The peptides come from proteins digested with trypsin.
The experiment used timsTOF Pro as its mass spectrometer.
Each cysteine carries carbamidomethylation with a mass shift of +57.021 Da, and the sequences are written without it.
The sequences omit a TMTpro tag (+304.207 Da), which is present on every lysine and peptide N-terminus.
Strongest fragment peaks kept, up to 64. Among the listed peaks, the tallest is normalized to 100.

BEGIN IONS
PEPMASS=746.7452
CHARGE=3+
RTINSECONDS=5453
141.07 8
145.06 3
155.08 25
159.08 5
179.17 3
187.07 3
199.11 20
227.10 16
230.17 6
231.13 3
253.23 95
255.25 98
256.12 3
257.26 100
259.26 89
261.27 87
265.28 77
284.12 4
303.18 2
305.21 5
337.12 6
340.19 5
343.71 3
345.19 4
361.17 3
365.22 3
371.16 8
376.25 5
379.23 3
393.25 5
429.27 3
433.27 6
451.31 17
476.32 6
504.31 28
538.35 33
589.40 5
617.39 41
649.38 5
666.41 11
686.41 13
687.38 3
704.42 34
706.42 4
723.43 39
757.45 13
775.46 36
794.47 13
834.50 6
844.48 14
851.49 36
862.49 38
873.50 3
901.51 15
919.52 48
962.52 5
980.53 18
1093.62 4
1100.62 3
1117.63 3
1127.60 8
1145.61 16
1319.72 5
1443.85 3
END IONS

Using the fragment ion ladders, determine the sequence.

The precursor has m/z 746.7452 and charge 3+, which gives a neutral mass of 2237.214 Da.

The y-ion series, read from the C-terminus, with a start of 19.018 (water plus a proton):
y1 451.31: +432.29 = K(+304.21)
y2 538.35: +87.04 = S
y3 666.41: +128.06 = Q
y4 723.43: +57.02 = G
y5 794.47: +71.04 = A
y6 851.49: +57.02 = G
y7 980.53: +129.04 = E
y8 1093.62: +113.09 = L/I
Gap between the last y ion and the whole peptide (MH+): 1144.60 = a gap, left open

With a proton (1.007) as the starting point, the b ladder from the N-terminus reads:
b1 376.25: +375.24 = A with the terminal +304.21
b2 433.27: +57.02 = G
b3 504.31: +71.04 = A
b4 617.39: +113.08 = L/I
b5 704.42: +87.03 = S
b6 775.46: +71.04 = A
b7 862.49: +87.03 = S
b8 919.52: +57.03 = G
b10 1145.61: +226.09 = maybe E + P; order not shown

Partial sequence: AGALSASG<gap 226.09>LEGAGQSK. I and L are not distinguished.

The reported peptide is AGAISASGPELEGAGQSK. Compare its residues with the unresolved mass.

PE weighs 226.095, for the gap of 226.09.
Calculated mass 2237.215 Da; observed 2237.214 Da.

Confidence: 0.99
Marked peaks:
GP internal: 155.08
SA internal: 159.08
EG internal: 187.07
PE-CO internal: 199.11
PE internal: 227.10
GPE internal: 284.12
cleaved tag: 305.21
PEL internal: 340.19
b1+: 376.25
b2+: 433.27
y1+: 451.31
a3+: 476.32
b3+: 504.31
y2+: 538.35
a4+: 589.40
b4+: 617.39
y3-NH3+: 649.38
y3+: 666.41
b5-H2O+: 686.41
b5+: 704.42
y4+: 723.43
b6-H2O+: 757.45
b6+: 775.46
y5+: 794.47
a7+: 834.50
b7-H2O+: 844.48
y6+: 851.49
b7+: 862.49
b8-H2O+: 901.51
b8+: 919.52
y7-H2O+: 962.52
y7+: 980.53
y8+: 1093.62
b10-H2O+: 1127.60
b10+: 1145.61